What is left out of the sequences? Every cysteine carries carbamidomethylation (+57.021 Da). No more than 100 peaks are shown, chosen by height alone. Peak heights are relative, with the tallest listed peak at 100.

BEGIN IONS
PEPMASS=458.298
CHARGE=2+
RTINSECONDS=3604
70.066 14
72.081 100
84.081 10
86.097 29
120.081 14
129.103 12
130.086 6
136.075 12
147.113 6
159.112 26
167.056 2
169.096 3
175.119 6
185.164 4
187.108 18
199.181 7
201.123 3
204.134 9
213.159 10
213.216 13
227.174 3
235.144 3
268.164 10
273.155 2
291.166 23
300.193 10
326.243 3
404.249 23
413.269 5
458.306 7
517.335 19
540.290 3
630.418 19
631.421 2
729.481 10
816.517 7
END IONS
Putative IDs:
  VSVLILSGK	99%
Modifications: none
Molecular formula: C42H78N10O12
Monoisotopic mass: 914.5801 Da
Explained intensity: 83%
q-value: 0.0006
Neutral mass: 914.581 Da
Stretches of unproven order: none
Peak labels: 147.113: y1, 204.134: y2, 291.166: y3, 404.249: y4, 517.335: y5, 630.418: y6, 729.481: y7, 816.517: y8, 187.108: b2, 129.103: y1-H2O, 130.086: y1-NH3, 273.155: y3-H2O, 169.096: b2-H2O, 268.164: b3-H2O, 159.112: a2, 185.164: int. VL-CO, 199.181: int. LI-CO, 201.123: int. LS, 213.159: int. VL, 227.174: int. LI, 300.193: int. SVL, 326.243: int. VLI, 72.081: imm(V), 84.081: imm(K-NH3), 86.097: imm(L/I), 631.421: y6 13C

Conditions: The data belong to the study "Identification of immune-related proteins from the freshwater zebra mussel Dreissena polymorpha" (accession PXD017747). Sample origin: Dreissena polymorpha. The proteins had been digested by trypsin. The mass spectrometer used for acquisition was Q Exactive HF.